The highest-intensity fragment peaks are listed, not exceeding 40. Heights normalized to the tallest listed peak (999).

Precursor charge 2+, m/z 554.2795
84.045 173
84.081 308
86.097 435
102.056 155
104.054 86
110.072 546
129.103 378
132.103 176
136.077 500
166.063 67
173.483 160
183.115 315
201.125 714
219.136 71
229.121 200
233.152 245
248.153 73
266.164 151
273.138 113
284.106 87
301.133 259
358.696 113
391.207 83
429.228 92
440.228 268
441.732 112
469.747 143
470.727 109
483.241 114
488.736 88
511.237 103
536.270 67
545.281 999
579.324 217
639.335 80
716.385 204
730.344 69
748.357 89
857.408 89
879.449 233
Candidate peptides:
* EVYHKSMTL - 99%
Elemental formula: C49H78N12O15S
Monoisotopic mass: 1106.5430 Da
Mass error: +1.3 ppm
Cleavages seen: 5 of 8
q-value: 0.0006
Protein match: Proteasome subunit alpha type-5 (PSMA5, P28066)
Protein positions: 183-191
Organism: Homo sapiens
Identified fragments:
E-H2O immonium 84.045
K-NH3 immonium 84.081
L/I immonium 86.097
a1 102.056
M immonium 104.054
H immonium 110.072
y1 132.103
Y immonium 136.077
a2 201.125
b2 229.121
y2 233.152
int. HK 266.164
int. YH-CO 273.138
int. YH 301.133
y6^2 358.696
int. YHK 429.228
y7^2 440.228
b8^2 488.736
b4-H2O 511.237
precursor-H2O^2 545.281
y5 579.324
b5-H2O 639.335
y6 716.385
b7-H2O 857.408
y7 879.449

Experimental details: In terms of species, the sample is from Homo sapiens. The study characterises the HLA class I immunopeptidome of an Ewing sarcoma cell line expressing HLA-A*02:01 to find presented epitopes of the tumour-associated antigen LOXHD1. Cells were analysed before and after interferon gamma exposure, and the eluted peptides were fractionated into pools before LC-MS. The analysis was done without digesting the sample with a protease. Instrument and fragmentation method: Orbitrap Fusion, HCD.